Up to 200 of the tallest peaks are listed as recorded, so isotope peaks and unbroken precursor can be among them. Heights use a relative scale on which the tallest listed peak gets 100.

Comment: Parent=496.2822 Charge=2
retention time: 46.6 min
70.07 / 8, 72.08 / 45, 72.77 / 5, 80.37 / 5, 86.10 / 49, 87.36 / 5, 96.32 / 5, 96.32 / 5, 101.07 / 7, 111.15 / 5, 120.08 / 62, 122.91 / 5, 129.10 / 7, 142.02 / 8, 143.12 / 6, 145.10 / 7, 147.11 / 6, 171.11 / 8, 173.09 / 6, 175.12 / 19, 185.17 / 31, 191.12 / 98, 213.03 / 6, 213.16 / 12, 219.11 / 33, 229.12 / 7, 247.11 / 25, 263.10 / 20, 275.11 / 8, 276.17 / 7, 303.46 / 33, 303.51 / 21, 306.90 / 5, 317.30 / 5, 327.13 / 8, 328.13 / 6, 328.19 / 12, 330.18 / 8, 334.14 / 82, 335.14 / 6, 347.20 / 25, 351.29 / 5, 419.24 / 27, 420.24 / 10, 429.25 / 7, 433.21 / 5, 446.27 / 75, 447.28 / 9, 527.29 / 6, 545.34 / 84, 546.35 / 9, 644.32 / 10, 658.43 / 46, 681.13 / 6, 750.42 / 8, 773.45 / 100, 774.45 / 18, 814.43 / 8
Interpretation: AFDLVVATR
Match probability: 99%
Monoisotopic mass: 990.5498 Da
Share of listed intensity explained: 76%
Cleavages seen: 7 of 8
Stretches of unproven order: A1-F2
Fragment assignments:
72.08,immonium V
86.10,immonium L/I
120.08,immonium F
143.12,internal VA-28
145.10,internal AT-28
171.11,internal VA
173.09,internal AT
175.12,y(1)
185.17,internal LV-28
191.12,a(2)
213.16,internal LV
219.11,b(2)
229.12,internal DL
263.10,internal FD
276.17,y(2)
328.19,internal DLV
330.18,y(3)-17
334.14,b(3)
335.14,b(3) 13C
347.20,y(3)
429.25,y(4)-17
446.27,y(4)
447.28,y(4) 13C
545.34,y(5)
658.43,y(6)
773.45,y(7)
774.45,y(7) 13C

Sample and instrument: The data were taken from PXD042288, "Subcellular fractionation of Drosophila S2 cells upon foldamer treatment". Sample from Drosophila melanogaster. Sample conditions: material: cultured cells; medium: Schneider's Drosophila medium; time: 48 h. The protease used was trypsin. The measurements used Q Exactive HF as the mass spectrometer and HCD for fragmentation.